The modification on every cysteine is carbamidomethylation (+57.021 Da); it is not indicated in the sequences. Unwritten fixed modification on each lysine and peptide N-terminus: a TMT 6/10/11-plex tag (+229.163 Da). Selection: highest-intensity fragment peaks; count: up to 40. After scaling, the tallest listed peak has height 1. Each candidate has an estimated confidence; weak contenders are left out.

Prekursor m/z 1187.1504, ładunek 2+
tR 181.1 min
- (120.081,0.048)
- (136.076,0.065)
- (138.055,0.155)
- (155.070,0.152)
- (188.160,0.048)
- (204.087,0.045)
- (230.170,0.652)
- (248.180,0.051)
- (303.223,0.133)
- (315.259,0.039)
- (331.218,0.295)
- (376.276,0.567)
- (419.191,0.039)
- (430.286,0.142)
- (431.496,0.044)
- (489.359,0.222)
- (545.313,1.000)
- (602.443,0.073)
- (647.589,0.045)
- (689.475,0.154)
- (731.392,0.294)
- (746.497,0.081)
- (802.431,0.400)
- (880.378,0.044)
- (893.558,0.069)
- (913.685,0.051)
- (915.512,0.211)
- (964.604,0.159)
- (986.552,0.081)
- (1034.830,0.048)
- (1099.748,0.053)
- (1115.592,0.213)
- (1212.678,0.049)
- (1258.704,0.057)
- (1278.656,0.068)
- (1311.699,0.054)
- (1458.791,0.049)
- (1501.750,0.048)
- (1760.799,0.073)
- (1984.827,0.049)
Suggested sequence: TVDWALAEYMAFGSLLK
Estimated probability: 99%
Alternative assignments: none close
Monoisotopic mass: 2372.2856 Da
Share of listed intensity explained: 82%
Neutral mass: 2372.286 Da
Order not fixed by the main ion series: none
Fragment assignments:
- (120.081,0.048) [F immonium]
- (136.076,0.065) [Y immonium]
- (138.055,0.155) [unknown]
- (155.070,0.152) [unknown]
- (188.160,0.048) [unknown]
- (204.087,0.045) [unknown]
- (230.170,0.652) [cleaved tag]
- (248.180,0.051) [unknown]
- (303.223,0.133) [a1]
- (315.259,0.039) [unknown]
- (331.218,0.295) [b1]
- (376.276,0.567) [y1]
- (419.191,0.039) [unknown]
- (430.286,0.142) [b2]
- (431.496,0.044) [unknown]
- (489.359,0.222) [y2]
- (545.313,1.000) [b3]
- (602.443,0.073) [y3]
- (647.589,0.045) [unknown]
- (689.475,0.154) [y4]
- (731.392,0.294) [b4]
- (746.497,0.081) [y5]
- (802.431,0.400) [b5]
- (880.378,0.044) [unknown]
- (893.558,0.069) [y6]
- (913.685,0.051) [unknown]
- (915.512,0.211) [b6]
- (964.604,0.159) [y7]
- (986.552,0.081) [b7]
- (1034.830,0.048) [unknown]
- (1099.748,0.053) [unknown]
- (1115.592,0.213) [b8]
- (1212.678,0.049) [unknown]
- (1258.704,0.057) [y9]
- (1278.656,0.068) [b9]
- (1311.699,0.054) [unknown]
- (1458.791,0.049) [y11]
- (1501.750,0.048) [unknown]
- (1760.799,0.073) [unknown]
- (1984.827,0.049) [unknown]

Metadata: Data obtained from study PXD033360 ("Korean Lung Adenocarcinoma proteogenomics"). Derived from Homo sapiens. The sample: material: lung tissue; clinical group: never-smoker lung adenocarcinoma without EGFR or ALK alteration; extract: tryptic peptides, high-pH reversed-phase fraction, global proteome; fraction: 20. For digestion, trypsin was used. For these measurements the instrument was Q Exactive and fragmentation was done by HCD.